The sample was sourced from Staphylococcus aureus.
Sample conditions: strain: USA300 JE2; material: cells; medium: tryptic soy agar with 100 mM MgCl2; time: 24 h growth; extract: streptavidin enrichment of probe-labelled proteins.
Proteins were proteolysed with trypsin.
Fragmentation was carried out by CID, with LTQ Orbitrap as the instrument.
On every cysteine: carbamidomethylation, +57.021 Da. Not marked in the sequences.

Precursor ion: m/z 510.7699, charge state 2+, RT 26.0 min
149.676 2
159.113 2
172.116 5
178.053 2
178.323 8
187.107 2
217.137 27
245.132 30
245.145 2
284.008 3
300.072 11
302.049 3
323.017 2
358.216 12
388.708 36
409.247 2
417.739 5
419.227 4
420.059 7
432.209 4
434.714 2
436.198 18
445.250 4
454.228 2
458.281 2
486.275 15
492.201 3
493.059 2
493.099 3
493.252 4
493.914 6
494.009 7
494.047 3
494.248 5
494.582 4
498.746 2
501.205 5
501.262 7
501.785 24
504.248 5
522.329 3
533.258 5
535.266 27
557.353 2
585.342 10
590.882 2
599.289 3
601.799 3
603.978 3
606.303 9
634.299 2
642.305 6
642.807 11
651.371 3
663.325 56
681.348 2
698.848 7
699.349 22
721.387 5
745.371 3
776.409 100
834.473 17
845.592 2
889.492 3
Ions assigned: y3 +CTR 436.20; y4 +V 535.27; y5 +A 606.30; y6 +G 663.33; y7 +L 776.41; y7^2+ 388.71; y8 +I 889.49; y8^2+ 445.25; b2 +MI 245.13; b3 +L 358.22; b5 +GA 486.28; b6 +V 585.34; b7 +C 745.37; a2 217.14; a5 458.28
Matches: {"MILGAVCTR": "99%"}
Modified residues: only the fixed ones
Molecular formula: C42H77N13O12S2
Monoisotopic mass: 1019.5256 Da
Precursor mass error: -0.4 ppm
Matched intensity: 59%
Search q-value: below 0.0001
Protein: Lipoyl synthase (lipA, P65285)
Species: Staphylococcus aureus